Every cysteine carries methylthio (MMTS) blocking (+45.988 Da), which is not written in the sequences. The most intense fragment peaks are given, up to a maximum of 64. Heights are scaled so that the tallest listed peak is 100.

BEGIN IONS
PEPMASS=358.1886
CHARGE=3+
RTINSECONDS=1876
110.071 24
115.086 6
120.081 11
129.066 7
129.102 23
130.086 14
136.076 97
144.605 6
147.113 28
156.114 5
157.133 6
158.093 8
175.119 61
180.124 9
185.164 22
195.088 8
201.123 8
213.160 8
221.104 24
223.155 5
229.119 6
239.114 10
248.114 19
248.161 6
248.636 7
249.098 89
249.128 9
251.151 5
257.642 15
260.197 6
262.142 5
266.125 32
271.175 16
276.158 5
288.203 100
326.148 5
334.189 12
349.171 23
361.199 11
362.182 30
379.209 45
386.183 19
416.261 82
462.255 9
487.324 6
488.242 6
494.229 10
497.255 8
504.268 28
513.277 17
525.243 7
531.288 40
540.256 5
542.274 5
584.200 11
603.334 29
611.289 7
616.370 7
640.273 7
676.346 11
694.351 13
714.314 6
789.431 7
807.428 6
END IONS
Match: QHIYDGALR
How sure: firm
Also possible: none
Formula: C47H73N15O14 | Mass error: -2.0 ppm | Matched intensity: 65% | Cleavages seen: 7 of 8 | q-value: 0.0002 | Protein match: Mannosyl-oligosaccharide glucosidase (Mogs, O88941) | Position in protein: 158-166 | Observed mass: 1071.544 Da
Fragment annotation: 175.119 is y(1)+; 288.203 is y(2)+; 144.605 is y(2)++; 180.124 is y(3)++; 416.261 is y(4)+; 531.288 is y(5)+; 694.351 is y(6)+; 807.428 is y(7)+; 266.125 is b(2)+; 379.209 is b(3)+; 542.274 is b(4)+; 714.314 is b(6)+; 158.093 is y(1)-NH3+; 271.175 is y(2)-NH3+; 513.277 is y(5)-H2O+; 676.346 is y(6)-H2O+; 789.431 is y(7)-H2O+; 248.114 is b(2)-H2O+; 249.098 is b(2)-NH3+; 361.199 is b(3)-H2O+; 362.182 is b(3)-NH3+; 525.243 is b(4)-NH3+; 640.273 is b(5)-NH3+; 129.066 is int. GA; 223.155 is int. HI-CO; 251.151 is int. HI; 110.071 is immonium H; 136.076 is immonium Y

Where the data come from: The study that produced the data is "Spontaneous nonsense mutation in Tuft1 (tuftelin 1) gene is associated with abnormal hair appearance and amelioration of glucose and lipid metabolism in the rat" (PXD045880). Source species: Rattus norvegicus. Digest: trypsin. Precursors were fragmented using HCD; instrument: Orbitrap Exploris 480.